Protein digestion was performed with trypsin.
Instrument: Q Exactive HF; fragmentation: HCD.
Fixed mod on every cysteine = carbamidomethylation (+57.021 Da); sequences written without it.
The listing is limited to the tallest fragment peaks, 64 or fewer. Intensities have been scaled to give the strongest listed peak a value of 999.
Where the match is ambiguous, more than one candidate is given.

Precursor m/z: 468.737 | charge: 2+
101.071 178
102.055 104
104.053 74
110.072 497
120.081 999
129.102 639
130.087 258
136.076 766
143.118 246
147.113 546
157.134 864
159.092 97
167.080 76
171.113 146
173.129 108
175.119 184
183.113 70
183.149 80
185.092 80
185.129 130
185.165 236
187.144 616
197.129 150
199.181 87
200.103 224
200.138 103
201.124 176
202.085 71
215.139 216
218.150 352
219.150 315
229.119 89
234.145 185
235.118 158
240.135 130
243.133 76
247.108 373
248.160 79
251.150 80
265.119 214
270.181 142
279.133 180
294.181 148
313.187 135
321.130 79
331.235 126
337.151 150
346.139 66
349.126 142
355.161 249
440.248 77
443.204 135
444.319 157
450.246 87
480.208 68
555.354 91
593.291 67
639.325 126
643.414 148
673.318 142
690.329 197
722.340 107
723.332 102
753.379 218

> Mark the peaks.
[(147.113, "y1"), (234.145, "y2"), (480.208, "y4"), (593.291, "y5"), (722.340, "y6"), (215.139, "b2"), (129.102, "y1-H2O"), (130.087, "y1-NH3"), (197.129, "b2-H2O"), (187.144, "a2"), (102.055, "immonium E"), (104.053, "immonium M")]

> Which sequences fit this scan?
{"TLELMDSK": "99%"}

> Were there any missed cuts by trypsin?
There are none.

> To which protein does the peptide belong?
Ribonucleases P/MRP protein subunit POP1 (POP1, P41812), residues 680 to 687.